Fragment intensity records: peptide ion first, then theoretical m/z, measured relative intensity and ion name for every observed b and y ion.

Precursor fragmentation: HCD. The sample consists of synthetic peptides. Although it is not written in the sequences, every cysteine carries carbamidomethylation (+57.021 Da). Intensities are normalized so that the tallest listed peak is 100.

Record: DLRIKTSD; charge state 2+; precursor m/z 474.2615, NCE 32
134.045,"13.0" y1
221.077,"61.0" y2
229.118,"7.0" b2
313.703,"2.0" b5^2+
322.124,"10.0" y3
360.206,"3.0" y6^2+
364.227,"25.0" b6^2+
385.219,"29.0" b3
407.743,"34.0" b7^2+
416.748,"100.0" y7^2+
450.219,"8.0" y4
498.303,"15.0" b4
563.304,"6.0" y5
626.398,"67.0" b5
719.405,"8.0" y6
727.446,"12.0" b6
814.478,"1.0" b7
832.489,"2.0" y7

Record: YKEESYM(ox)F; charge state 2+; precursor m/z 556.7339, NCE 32
166.086,"100.0" y1
292.166,"36.0" b2
313.122,"66.0" y2
400.677,"8.0" b6^2+
421.208,"19.0" b3
476.185,"7.0" y3
550.251,"15.0" b4
563.217,"3.0" y4
637.283,"40.0" b5
800.346,"89.0" b6
947.382,"17.0" b7
949.397,"12.0" y7

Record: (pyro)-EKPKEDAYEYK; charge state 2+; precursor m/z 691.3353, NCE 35
147.113,"59.0" y1
240.134,"51.0" b2
310.176,"100.0" y2
337.187,"14.0" b3
439.219,"10.0" y3
465.282,"6.0" b4
472.230,"1.0" b8^2+
523.245,"10.0" y8^2+
536.751,"2.0" b9^2+
571.772,"35.0" y9^2+
594.325,"5.0" b5
602.282,"7.0" y4
673.319,"11.0" y5
709.352,"6.0" b6
780.389,"6.0" b7
788.346,"10.0" y6
917.389,"19.0" y7
943.452,"8.0" b8
1045.484,"11.0" y8
1072.495,"18.0" b9
1142.536,"17.0" y9
1235.558,"5.0" b10

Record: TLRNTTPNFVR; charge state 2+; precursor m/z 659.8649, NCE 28
175.119,"100.0" y1
215.139,"19.3" b2
274.187,"8.0" y2
371.240,"28.4" b3
421.256,"9.1" y3
449.741,"10.2" b8^2+
485.283,"10.2" b4
523.275,"25.0" b9^2+
552.799,"12.5" y9^2+
586.331,"8.0" b5
609.341,"11.4" y10^2+
632.352,"42.0" y5
687.378,"38.6" b6
733.399,"22.7" y6
834.447,"20.5" y7
898.474,"21.6" b8
948.490,"47.7" y8
1045.542,"18.2" b9
1144.611,"42.0" b10

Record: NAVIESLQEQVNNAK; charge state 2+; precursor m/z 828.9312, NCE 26
147.113,"5.0" y1
186.087,"34.0" b2
218.150,"6.0" y2
285.156,"100.0" b3
332.193,"5.0" y3
398.240,"22.0" b4
446.236,"20.0" y4
527.282,"9.0" b5
545.304,"9.0" y5
614.314,"7.0" b6
630.315,"7.0" y11^2+
673.363,"11.0" y6
686.857,"8.0" y12^2+
736.391,"6.0" y13^2+
802.405,"20.0" y7
930.464,"34.0" y8
984.500,"8.0" b9
1043.548,"30.0" y9
1130.580,"47.0" y10
1259.623,"53.0" y11
1372.707,"52.0" y12

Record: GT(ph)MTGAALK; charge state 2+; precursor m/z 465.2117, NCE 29
147.113,"43.0" y1
239.043,"3.0" b2
260.197,"16.0" y2
331.234,"8.0" y3
346.194,"3.0" y7^2+
402.271,"5.0" y4
459.293,"34.0" y5
560.340,"100.0" y6
691.381,"34.0" y7

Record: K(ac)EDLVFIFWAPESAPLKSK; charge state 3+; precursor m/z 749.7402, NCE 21
147.113,"1.0" y1
234.145,"5.0" y2
300.155,"24.0" b2
365.727,"1.0" y7^2+
415.182,"8.0" b3
444.247,"5.0" b7^2+
478.774,"69.0" y9^2+
514.293,"22.0" y10^2+
517.781,"14.0" b8^2+
528.266,"10.0" b4
572.377,"9.0" y5
607.332,"14.0" y11^2+
610.821,"27.0" b9^2+
627.335,"14.0" b5
643.414,"4.0" y6
646.340,"22.0" b10^2+
680.867,"14.0" y12^2+
730.446,"7.0" y7
737.409,"6.0" y13^2+
774.403,"12.0" b6
810.943,"26.0" y14^2+
859.488,"4.0" y8
860.477,"23.0" y15^2+
887.487,"25.0" b7
917.019,"8.0" y16^2+
956.541,"100.0" y9
974.533,"62.0" y17^2+
1027.578,"22.0" y10
1034.556,"39.0" b8
1039.054,"11.0" y18^2+
1213.658,"10.0" y11
1220.635,"2.0" b9
1291.672,"11.0" b10
1360.726,"3.0" y12

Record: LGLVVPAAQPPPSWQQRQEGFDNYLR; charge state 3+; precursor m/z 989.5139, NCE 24
284.197,"12.5" b3
383.265,"33.3" b4
482.334,"22.2" b5
565.309,"5.6" y4
721.461,"2.8" b8
849.519,"6.9" b9
1010.985,"2.8" y16^2+
1059.511,"40.3" y17^2+
1123.541,"5.6" y18^2+
1159.059,"4.2" y19^2+
1194.578,"2.8" y20^2+
1243.104,"100.0" y21^2+
1292.638,"8.3" y22^2+

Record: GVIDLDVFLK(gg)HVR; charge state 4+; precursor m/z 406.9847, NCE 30
157.097,"44.0" b2
175.119,"36.0" y1
206.127,"3.0" y3^2+
270.181,"11.0" b3
274.187,"29.0" y2
305.184,"2.0" y6^3+
327.196,"18.0" y4^2+
383.738,"39.0" y5^2+
385.208,"17.0" b4
411.246,"76.0" y3
457.272,"100.0" y6^2+
498.292,"5.0" b5
506.806,"54.0" y7^2+
564.320,"65.0" y8^2+
613.319,"4.0" b6
620.862,"36.0" y9^2+
653.384,"97.0" y4
678.375,"55.0" y10^2+
766.468,"72.0" y5
913.537,"74.0" y6
1012.605,"12.0" y7
1127.632,"18.0" y8